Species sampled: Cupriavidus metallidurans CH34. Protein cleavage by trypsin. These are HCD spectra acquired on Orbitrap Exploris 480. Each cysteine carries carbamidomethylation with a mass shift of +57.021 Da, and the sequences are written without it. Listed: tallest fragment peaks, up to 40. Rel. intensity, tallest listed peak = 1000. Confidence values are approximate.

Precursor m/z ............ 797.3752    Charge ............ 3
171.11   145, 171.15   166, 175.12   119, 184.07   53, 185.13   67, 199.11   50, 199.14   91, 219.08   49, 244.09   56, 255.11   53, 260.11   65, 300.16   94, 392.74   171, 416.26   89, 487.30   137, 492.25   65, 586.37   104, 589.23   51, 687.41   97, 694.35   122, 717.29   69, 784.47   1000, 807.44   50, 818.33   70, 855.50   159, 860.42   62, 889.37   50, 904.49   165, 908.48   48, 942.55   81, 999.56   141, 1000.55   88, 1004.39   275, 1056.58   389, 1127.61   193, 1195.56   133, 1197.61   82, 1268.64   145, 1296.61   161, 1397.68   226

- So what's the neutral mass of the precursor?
  2389.104 Da, found by subtracting 1.00728 from the m/z and multiplying the difference by 3.

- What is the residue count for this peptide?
  A total of 24 residues.

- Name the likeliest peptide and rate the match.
  LADECQTADMQAGGSAPTVAGALR
Estimated confidence: almost certain

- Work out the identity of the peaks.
  171.11 -> internal VA; 175.12 -> y1; 185.13 -> b2; 199.11 -> internal PT; 260.11 -> internal MQ; 300.16 -> b3; 392.74 -> y8(2+); 416.26 -> y4; 487.30 -> y5; 586.37 -> y6; 589.23 -> b5; 687.41 -> y7; 717.29 -> b6; 784.47 -> y8; 818.33 -> b7; 855.50 -> y9; 889.37 -> b8; 999.56 -> y11; 1004.39 -> b9; 1056.58 -> y12; 1127.61 -> y13; 1195.56 -> p(2+)

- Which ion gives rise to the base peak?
  You are looking at y8 at m/z 784.47, which corresponds to the last 8 residues (PTVAGALR), charge 1+.

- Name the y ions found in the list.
  y1, y4, y5, y6, y7, y8, y9, y11, y12 and y13.

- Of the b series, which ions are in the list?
  b2, b3, b5, b6, b7, b8 and b9.